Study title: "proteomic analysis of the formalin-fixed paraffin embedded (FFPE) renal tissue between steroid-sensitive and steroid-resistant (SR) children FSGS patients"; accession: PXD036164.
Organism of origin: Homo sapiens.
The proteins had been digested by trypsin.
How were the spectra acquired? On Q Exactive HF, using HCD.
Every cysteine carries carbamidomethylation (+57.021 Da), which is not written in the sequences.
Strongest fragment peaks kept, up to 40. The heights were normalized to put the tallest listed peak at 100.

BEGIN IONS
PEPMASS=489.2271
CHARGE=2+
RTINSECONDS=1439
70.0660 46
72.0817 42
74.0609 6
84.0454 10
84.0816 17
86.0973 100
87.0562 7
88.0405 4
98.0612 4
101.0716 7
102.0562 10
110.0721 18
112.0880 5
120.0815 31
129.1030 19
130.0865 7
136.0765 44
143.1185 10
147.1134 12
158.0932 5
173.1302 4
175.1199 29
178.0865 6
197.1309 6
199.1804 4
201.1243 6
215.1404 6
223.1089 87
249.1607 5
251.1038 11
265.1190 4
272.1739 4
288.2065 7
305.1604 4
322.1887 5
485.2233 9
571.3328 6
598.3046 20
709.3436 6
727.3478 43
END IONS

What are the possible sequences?
SYEIM(+31.99)FR, probability 90%

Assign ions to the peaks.
84.05 [immonium E-H2O] | 86.10 [immonium L/I] | 102.06 [immonium E] | 112.09 [immonium R-NH3] | 120.08 [immonium F] | 136.08 [immonium Y] | 158.09 [y1-NH3] | 175.12 [y1] | 223.11 [a2] | 251.10 [b2] | 305.16 [y2-NH3] | 322.19 [y2] | 485.22 [y3] | 598.30 [y4] | 709.34 [y5-H2O] | 727.35 [y5]

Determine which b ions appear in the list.
b2.